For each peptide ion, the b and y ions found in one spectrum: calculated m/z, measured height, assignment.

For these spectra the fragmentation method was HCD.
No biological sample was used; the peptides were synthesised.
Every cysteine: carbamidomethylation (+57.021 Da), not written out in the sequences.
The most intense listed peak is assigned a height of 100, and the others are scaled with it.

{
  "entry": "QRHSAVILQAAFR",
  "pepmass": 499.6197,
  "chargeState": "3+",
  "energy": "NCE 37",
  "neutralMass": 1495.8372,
  "mz": [679.363,592.320,705.404,464.262,175.119,290.651,580.295,340.185,818.488,255.133,792.448,393.224,396.727,322.187,905.532,422.226,211.617],
  "intensity": [100,88,81,66,62,62,60,32,30,25,22,22,14,8,6,6,5],
  "ion": ["b(6)","y(5)","y(6)","y(4)","y(1)","b(5)²⁺","b(5)","b(6)²⁺","y(7)","b(4)²⁺","b(7)","y(3)","b(7)²⁺","y(2)","b(8)","b(3)","b(3)²⁺"]
}

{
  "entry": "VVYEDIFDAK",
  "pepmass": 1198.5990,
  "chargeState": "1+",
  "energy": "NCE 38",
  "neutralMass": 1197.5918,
  "mz": [199.144,218.150,480.245,333.177,147.113,606.277,362.207,593.329],
  "intensity": [100,91,47,43,37,36,29,14],
  "ion": ["b(2)","y(2)","y(4)","y(3)","y(1)","b(5)","b(3)","y(5)"]
}

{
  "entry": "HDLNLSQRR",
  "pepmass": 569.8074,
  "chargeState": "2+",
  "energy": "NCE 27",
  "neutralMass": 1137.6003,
  "mz": [443.764,175.119,964.496,253.093,501.278,886.522,366.177,1001.549,480.220,546.311,773.438],
  "intensity": [100,12,9,7,6,4,2,2,2,2,2],
  "ion": ["y(7)²⁺","y(1)","b(8)","b(2)","y(8)²⁺","y(7)","b(3)","y(8)","b(4)","y(4)","y(6)"]
}

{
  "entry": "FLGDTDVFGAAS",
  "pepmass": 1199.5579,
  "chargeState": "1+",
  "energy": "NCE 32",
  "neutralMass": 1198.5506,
  "mz": [649.283,433.208,748.351,261.160,534.256,318.181,452.214,1023.478,952.441,895.420,177.087,882.384,551.282,305.146],
  "intensity": [100,61,55,44,26,17,13,12,9,7,6,4,3,3],
  "ion": ["b(6)","b(4)","b(7)","b(2)","b(5)","b(3)","y(5)","b(10)","b(9)","b(8)","y(2)","y(9)","y(6)","y(4)"]
}

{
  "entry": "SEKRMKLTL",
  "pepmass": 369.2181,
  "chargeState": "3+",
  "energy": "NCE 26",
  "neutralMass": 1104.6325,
  "mz": [132.102,487.776,445.286,437.252,509.808,233.150,303.188,217.082,380.710,760.413,251.143],
  "intensity": [100,79,44,33,27,22,18,13,12,10,5],
  "ion": ["y(1)","b(8)²⁺","y(7)²⁺","b(7)²⁺","y(8)²⁺","y(2)","y(5)²⁺","b(2)","b(6)²⁺","b(6)","b(4)²⁺"]
}

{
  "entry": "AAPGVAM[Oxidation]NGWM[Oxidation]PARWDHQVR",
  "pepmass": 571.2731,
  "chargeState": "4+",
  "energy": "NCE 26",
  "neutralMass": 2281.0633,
  "mz": [582.805,714.004,656.322,143.081,518.918,777.873,629.623,749.362,834.894,539.305,437.884,681.653,388.872,499.910,605.944,662.646,270.156,402.246,175.119,396.224,556.932,498.760,297.156,240.134,274.187],
  "intensity": [100,84,45,14,13,12,11,10,7,7,7,6,6,5,5,5,3,3,2,2,2,2,2,1,1],
  "ion": ["y(9)²⁺","y(18)³⁺","y(10)²⁺","b(2)","y(12)³⁺","y(12)²⁺","y(15)³⁺","y(11)²⁺","y(13)²⁺","y(4)","y(10)³⁺","y(17)³⁺","y(9)³⁺","y(11)³⁺","y(14)³⁺","y(16)³⁺","y(4)²⁺","y(3)","y(1)","b(5)","y(13)³⁺","y(7)²⁺","b(4)","b(3)","y(2)"]
}

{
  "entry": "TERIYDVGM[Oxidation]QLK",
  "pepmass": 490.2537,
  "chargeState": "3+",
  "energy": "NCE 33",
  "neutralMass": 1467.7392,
  "mz": [778.373,592.312,387.199,500.283,389.690,691.381,806.408,147.113,663.346,535.291,260.197,684.353,619.832,388.255,231.098,934.463,877.441,346.194,296.660,969.471,194.103,268.149],
  "intensity": [100,70,18,18,13,13,12,10,10,9,8,7,5,5,5,4,3,3,2,2,1,1],
  "ion": ["b(6)","y(5)","b(3)","b(4)","b(6)²⁺","y(6)","y(7)","y(1)","b(5)","y(4)","y(2)","y(11)²⁺","y(10)²⁺","y(3)","b(2)","b(8)","b(7)","y(6)²⁺","y(5)²⁺","y(8)","b(3)²⁺","y(4)²⁺"]
}

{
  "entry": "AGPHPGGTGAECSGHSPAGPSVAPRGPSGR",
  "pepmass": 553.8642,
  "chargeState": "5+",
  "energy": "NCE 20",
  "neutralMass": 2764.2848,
  "mz": [611.964,654.978,558.620,466.715,360.868,697.664,732.342,402.193,803.379,540.799,569.310,843.358,675.321,492.273,653.355,678.657,379.876,546.730,366.675,529.610,814.847,932.422,399.222,129.066,338.164,363.178,448.757,435.906,696.871,363.704,574.273,801.712,730.802,543.567,604.828,464.916,562.574,590.246,460.230,519.888,845.391,517.252],
  "intensity": [100,51,47,30,25,19,18,17,16,16,15,14,13,13,12,10,8,7,7,7,7,7,6,6,6,6,5,5,5,5,4,4,4,3,3,2,2,2,1,1,1,1],
  "ion": ["y(19)³⁺","y(20)³⁺","y(18)³⁺","b(11)²⁺","y(11)³⁺","y(22)³⁺","b(9)","b(10)²⁺","b(10)","y(11)²⁺","y(12)²⁺","b(19)²⁺","b(8)","y(10)²⁺","y(14)²⁺","y(21)³⁺","y(12)³⁺","b(12)²⁺","b(9)²⁺","y(17)³⁺","b(18)²⁺","b(11)","y(8)²⁺","b(2)","b(8)²⁺","b(4)","y(9)²⁺","y(14)³⁺","y(15)²⁺","y(7)²⁺","b(7)","y(26)³⁺","b(16)²⁺","b(18)³⁺","y(13)²⁺","y(15)³⁺","b(19)³⁺","b(13)²⁺","b(5)","b(17)³⁺","b(28)³⁺","b(6)"]
}

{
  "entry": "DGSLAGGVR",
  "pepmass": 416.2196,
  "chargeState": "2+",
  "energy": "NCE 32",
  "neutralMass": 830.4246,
  "mz": [459.267,388.230,572.352,260.088,173.056,659.383,175.119,331.209,716.405,373.172,286.679,274.187,444.209],
  "intensity": [100,56,22,19,15,11,10,4,4,1,1,1,1],
  "ion": ["y(5)","y(4)","y(6)","b(3)","b(2)","y(7)","y(1)","y(3)","y(8)","b(4)","y(6)²⁺","y(2)","b(5)"]
}